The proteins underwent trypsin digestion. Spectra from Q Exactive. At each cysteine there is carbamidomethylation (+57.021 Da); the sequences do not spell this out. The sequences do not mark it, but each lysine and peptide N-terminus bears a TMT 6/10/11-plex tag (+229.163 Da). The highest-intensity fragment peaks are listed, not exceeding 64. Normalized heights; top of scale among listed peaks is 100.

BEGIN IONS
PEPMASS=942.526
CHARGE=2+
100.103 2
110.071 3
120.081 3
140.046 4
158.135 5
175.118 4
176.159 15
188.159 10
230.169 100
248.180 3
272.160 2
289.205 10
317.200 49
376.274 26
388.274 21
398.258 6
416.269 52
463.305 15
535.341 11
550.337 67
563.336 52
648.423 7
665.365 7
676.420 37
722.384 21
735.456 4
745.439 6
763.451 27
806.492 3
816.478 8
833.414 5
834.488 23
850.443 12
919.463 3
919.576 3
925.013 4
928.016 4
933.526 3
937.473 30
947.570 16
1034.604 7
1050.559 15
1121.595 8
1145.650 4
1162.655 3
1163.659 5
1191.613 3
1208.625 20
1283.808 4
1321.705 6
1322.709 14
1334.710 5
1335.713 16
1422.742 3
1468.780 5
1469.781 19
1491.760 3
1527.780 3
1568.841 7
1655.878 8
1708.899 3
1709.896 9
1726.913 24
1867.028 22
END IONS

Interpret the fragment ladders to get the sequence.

Precursor m/z 942.526, charge 2+, neutral mass 1883.037 Da.

y ions read from the C-terminal end; the starting point is water plus a proton (19.018):
y1 376.274: +357.256 = K(+229.16)
y2 463.305: +87.031 = S
y3 550.337: +87.032 = S
y4 665.365: +115.028 = D
y5 722.384: +57.019 = G
y6 850.443: +128.059 = Q
y7 937.473: +87.030 = S
y8 1050.559: +113.086 = L/I
y9 1121.595: +71.036 = A
y10 1208.625: +87.030 = S
y11 1321.705: +113.080 = L/I
y12 1468.780: +147.075 = F
The gap from the last y ion to the whole peptide (MH+) is 415.26, which corresponds to a gap, perhaps S + V, after taking off the terminal +229.16

b ladder as read from the N-terminus, with a proton (1.007) as the base:
b1 317.200: +316.193 = S with the terminal +229.16
b2 416.269: +99.069 = V
b3 563.336: +147.067 = F
b4 676.420: +113.084 = L/I
b5 763.451: +87.031 = S
b6 834.488: +71.037 = A
b7 947.570: +113.082 = L/I
b8 1034.604: +87.034 = S
b9 1162.655: +128.051 = Q
b11 1334.710: +172.055 = a gap, perhaps D + G
How far from the last b ion to MH+ minus water? 531.32 = residues not identified by this step

The peptide matched here is SVFLSALSQGDSSK; its mass is calculated as 1883.041 Da. The masses do not tell L from I, so that choice is not read from the ladders.

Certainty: confident, 99%
Annotated peaks:
immonium F 120.081
whole tag 230.169
LSA internal 272.160
a(1) 289.205
b(1) 317.200
y(1) 376.274
a(2) 388.274
b(2)-18 398.258
b(2) 416.269
y(2) 463.305
a(3) 535.341
y(3) 550.337
b(3) 563.336
a(4) 648.423
y(4) 665.365
b(4) 676.420
y(5) 722.384
a(5) 735.456
b(5)-18 745.439
b(5) 763.451
a(6) 806.492
b(6)-18 816.478
y(6)-17 833.414
b(6) 834.488
y(6) 850.443
y(7)-18 919.463
a(7) 919.576
precursor-18(2+) 933.526
y(7) 937.473
b(7) 947.570
b(8) 1034.604
y(8) 1050.559
y(9) 1121.595
b(9) 1162.655
y(10) 1208.625
y(11) 1321.705
b(11) 1334.710
y(12) 1468.780